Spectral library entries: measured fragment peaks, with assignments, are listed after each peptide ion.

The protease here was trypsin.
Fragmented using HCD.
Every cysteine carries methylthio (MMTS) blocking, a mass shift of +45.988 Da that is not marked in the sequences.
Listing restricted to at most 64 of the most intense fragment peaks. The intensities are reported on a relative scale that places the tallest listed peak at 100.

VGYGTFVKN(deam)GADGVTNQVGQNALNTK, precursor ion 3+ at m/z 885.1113
129.102, 11% <a2+> | 136.075, 30% <Imm-Y> | 147.112, 7% <y1+> | 157.097, 6% <b2+> |
198.088, 4% <TN-H2O internal> | 216.097, 12% <TN internal> | 233.126, 5% | 243.108, 11% <NQ internal> |
248.160, 17% <y2+> | 320.161, 4% <b3+> | 342.177, 4% <NQV internal> | 344.157, 15% <TNQ internal> |
345.176, 4% <y3-NH3+> | 362.203, 28% <y3+> | 371.168, 4% <GQNA internal> | 377.185, 4% <b4+> |
443.227, 5% <VTNQ internal> | 475.286, 14% <y4+> | 527.786, 4% <y10-H2O++> | 546.325, 9% <y5+> |
597.302, 5% <a6+> | 607.283, 8% <b6-H2O+> | 625.295, 16% <b6+> | 634.300, 11% <b13++> |
643.302, 10% | 660.368, 15% <y6+> | 661.348, 5% | 669.839, 10% |
679.819, 4% | 696.371, 5% <a7+> | 706.356, 5% <b7-H2O+> | 724.368, 9% <b7+> |
725.362, 10% <b15-H2O++> | 725.846, 6% <b15-NH3++> | 734.363, 10% <b15++> | 744.349, 6% |
771.409, 4% <y7-NH3+> | 782.376, 5% <b16-H2O++> | 788.429, 6% <y7+> | 791.378, 7% <b16++> |
828.419, 11% <y8-NH3+> | 845.447, 100% <y8+> | 846.894, 7% <b17-NH3++> | 855.413, 19% <b17++> |
873.438, 6% | 927.493, 4% <y9-NH3+> | 944.513, 48% <y9+> | 967.487, 8% <b9+> |
1024.515, 4% <b10+> | 1055.547, 10% <y10-NH3+> | 1072.567, 12% <y10+> | 1095.560, 4% <b11+> |
1169.588, 5% <y11-NH3+> | 1186.618, 16% <y11+> | 1210.569, 11% <b12+> | 1267.591, 20% <b13+> |
1270.636, 8% <y12-NH3+> | 1287.660, 15% <y12+> | 1338.666, 5% <a14+> | 1366.661, 22% <b14+> |
1449.703, 6% <b15-H2O+> | 1467.696, 9% <b15+> | 1581.772, 5% <b16+> | 1582.753, 4%
Chance of being right: 98%

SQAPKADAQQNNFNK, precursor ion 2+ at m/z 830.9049
120.081, 5% <Imm-F> | 129.102, 45% <y1-H2O+> | 130.086, 5% <y1-NH3+> | 147.113, 10% <y1+> |
181.060, 8% | 188.102, 4% <a2+> | 199.071, 7% <b2-NH3+> | 216.097, 100% <b2+> |
226.121, 8% | 226.154, 45% <PK internal> | 229.093, 3% <NN internal> | 243.145, 4% <y2-H2O+> |
244.128, 6% <y2-NH3+> | 261.155, 30% <y2+> | 287.134, 43% <b3+> | 297.191, 12% <APK internal> |
408.223, 16% <y3+> | 412.219, 9% <PKAD internal> | 483.255, 10% <PKADA internal> | 513.249, 3% <b10++> |
522.267, 12% <y4+> | 583.319, 11% <b6+> | 611.315, 8% <PKADAQ internal> | 619.283, 5% <y5-NH3+> |
627.296, 6% <b12++> | 636.308, 13% <y5+> | 639.314, 9% <y11++> | 678.828, 4% |
679.327, 16% <y12-NH3++> | 682.353, 4% | 687.840, 87% <y12++> | 698.344, 10% <b7+> |
700.831, 5% <b13++> | 714.848, 5% <y13-NH3++> | 723.359, 32% <y13++> | 739.371, 8% |
747.335, 5% <y6-NH3+> | 764.368, 9% <y6+> | 769.384, 6% <b8+> | 778.874, 4% <y14-NH3++> |
810.406, 4% | 813.386, 4% | 821.898, 5% <parent-H2O++> | 822.392, 22% <parent-NH3++> |
853.422, 5% | 892.426, 9% <y7+> | 897.443, 10% <b9+> | 963.462, 17% <y8+> |
967.457, 7% | 1025.499, 8% <b10+> | 1078.490, 22% <y9+> | 1114.524, 8% |
1132.503, 6% <y10-NH3+> | 1139.545, 8% <b11+> | 1149.527, 34% <y10+> | 1228.576, 4% |
1229.562, 3% | 1253.585, 9% <b12+> | 1277.621, 12% <y11+> | 1357.650, 12% <y12-NH3+> |
1374.674, 51% <y12+> | 1400.658, 5% <b13+> | 1445.707, 14% <y13+> | 1515.692, 4%
Chance of being right: 99%